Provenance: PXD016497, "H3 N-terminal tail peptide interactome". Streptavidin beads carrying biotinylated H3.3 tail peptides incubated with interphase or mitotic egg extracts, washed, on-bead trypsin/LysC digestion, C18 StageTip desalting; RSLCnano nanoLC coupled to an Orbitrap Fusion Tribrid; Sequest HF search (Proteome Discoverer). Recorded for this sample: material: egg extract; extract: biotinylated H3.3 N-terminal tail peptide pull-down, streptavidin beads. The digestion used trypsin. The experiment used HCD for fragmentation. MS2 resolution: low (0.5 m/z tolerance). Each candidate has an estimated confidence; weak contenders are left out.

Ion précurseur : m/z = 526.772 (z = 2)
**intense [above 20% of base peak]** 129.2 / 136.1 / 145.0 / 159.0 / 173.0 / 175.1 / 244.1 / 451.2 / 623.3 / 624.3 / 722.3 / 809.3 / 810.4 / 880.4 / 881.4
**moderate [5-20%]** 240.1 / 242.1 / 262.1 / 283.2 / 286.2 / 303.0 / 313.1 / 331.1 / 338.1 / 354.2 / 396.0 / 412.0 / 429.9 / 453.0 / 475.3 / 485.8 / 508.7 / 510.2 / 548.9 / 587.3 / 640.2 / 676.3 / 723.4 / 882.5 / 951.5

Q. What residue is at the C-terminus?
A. Arginine (R)

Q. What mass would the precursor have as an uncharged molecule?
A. First m/z − 1.00728, then × 2: 1051.529 Da.

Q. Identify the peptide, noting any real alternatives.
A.
* TAASVGDIYR (99%)

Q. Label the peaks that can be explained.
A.
175.1: y1
338.1: y2
451.2: y3
623.3: y5
722.3: y6
809.3: y7
880.4: y8
951.5: y9
173.0: b2
244.1: b3
331.1: b4
313.1: b4-H2O
145.0: a2
303.0: a4 or y5-H2O++
136.1: imm Y
624.3: y5 isotope
723.4: y6 isotope
810.4: y7 isotope
881.4: y8 isotope

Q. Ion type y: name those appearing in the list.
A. y1, y2, y3, y5, y6, y7, y8 and y9.

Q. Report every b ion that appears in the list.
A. b2, b3 and b4.